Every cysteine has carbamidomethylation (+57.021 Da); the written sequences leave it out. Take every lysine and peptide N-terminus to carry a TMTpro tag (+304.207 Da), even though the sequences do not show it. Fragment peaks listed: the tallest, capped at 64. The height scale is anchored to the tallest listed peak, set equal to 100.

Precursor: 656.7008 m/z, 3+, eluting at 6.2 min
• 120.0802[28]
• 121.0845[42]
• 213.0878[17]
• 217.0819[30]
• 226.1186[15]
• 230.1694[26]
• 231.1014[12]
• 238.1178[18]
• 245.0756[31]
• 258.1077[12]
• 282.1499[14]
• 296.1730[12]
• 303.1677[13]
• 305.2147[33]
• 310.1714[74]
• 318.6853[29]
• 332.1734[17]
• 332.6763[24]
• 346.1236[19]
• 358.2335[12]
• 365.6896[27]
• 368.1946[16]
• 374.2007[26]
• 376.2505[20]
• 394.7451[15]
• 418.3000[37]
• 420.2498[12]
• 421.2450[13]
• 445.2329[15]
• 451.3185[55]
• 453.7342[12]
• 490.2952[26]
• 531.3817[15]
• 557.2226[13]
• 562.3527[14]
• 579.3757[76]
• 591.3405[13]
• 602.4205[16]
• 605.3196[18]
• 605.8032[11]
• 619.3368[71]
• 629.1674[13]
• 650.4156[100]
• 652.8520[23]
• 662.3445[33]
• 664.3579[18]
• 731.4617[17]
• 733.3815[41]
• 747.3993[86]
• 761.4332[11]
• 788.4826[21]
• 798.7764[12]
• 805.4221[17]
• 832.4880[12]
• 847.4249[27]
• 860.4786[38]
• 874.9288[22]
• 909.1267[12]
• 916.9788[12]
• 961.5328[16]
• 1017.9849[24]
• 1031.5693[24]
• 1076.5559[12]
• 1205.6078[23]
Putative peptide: ANEQLTDELAQK
ID confidence: 99%
Modifications: only the fixed ones; Theoretical neutral mass: 1967.0821 Da; Precursor mass error: -0.8 ppm; Share of listed intensity explained: 38%; Cleavages seen: 11 of 11; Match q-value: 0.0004; Protein's organism: Homo sapiens
Labelled peaks:
• 120.0802[28] (unassigned)
• 121.0845[42] (unassigned)
• 213.0878[17] (unassigned)
• 217.0819[30] (unassigned)
• 226.1186[15] (unassigned)
• 230.1694[26] (unassigned)
• 231.1014[12] (unassigned)
• 238.1178[18] (unassigned)
• 245.0756[31] (unassigned)
• 258.1077[12] (unassigned)
• 282.1499[14] (unassigned)
• 296.1730[12] (unassigned)
• 303.1677[13] (unassigned)
• 305.2147[33] (intact tag)
• 310.1714[74] (unassigned)
• 318.6853[29] (unassigned)
• 332.1734[17] (unassigned)
• 332.6763[24] (unassigned)
• 346.1236[19] (TDE internal)
• 358.2335[12] (unassigned)
• 365.6896[27] (unassigned)
• 368.1946[16] (unassigned)
• 374.2007[26] (unassigned)
• 376.2505[20] (b1)
• 394.7451[15] (unassigned)
• 418.3000[37] (unassigned)
• 420.2498[12] (unassigned)
• 421.2450[13] (unassigned)
• 445.2329[15] (unassigned)
• 451.3185[55] (y1)
• 453.7342[12] (unassigned)
• 490.2952[26] (b2)
• 531.3817[15] (unassigned)
• 557.2226[13] (unassigned)
• 562.3527[14] (y2-NH3)
• 579.3757[76] (y2)
• 591.3405[13] (a3)
• 602.4205[16] (unassigned)
• 605.3196[18] (unassigned)
• 605.8032[11] (unassigned)
• 619.3368[71] (b3)
• 629.1674[13] (unassigned)
• 650.4156[100] (y3)
• 652.8520[23] (unassigned)
• 662.3445[33] (unassigned)
• 664.3579[18] (unassigned)
• 731.4617[17] (unassigned)
• 733.3815[41] (unassigned)
• 747.3993[86] (b4)
• 761.4332[11] (unassigned)
• 788.4826[21] (unassigned)
• 798.7764[12] (unassigned)
• 805.4221[17] (unassigned)
• 832.4880[12] (a5)
• 847.4249[27] (unassigned)
• 860.4786[38] (b5)
• 874.9288[22] (unassigned)
• 909.1267[12] (unassigned)
• 916.9788[12] (unassigned)
• 961.5328[16] (b6)
• 1017.9849[24] (unassigned)
• 1031.5693[24] (unassigned)
• 1076.5559[12] (b7)
• 1205.6078[23] (b8)

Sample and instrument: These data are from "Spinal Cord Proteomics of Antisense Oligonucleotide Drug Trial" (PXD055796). Sample species: Homo sapiens. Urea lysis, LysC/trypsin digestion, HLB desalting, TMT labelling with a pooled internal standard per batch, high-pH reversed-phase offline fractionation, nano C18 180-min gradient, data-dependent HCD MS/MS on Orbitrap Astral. Sample conditions: run type: fraction series; material: spinal cord tissue; extract: high-pH reversed-phase peptide fraction; fraction: 57. Digestion: trypsin. MS instrument: Orbitrap Astral | fragmentation: HCD.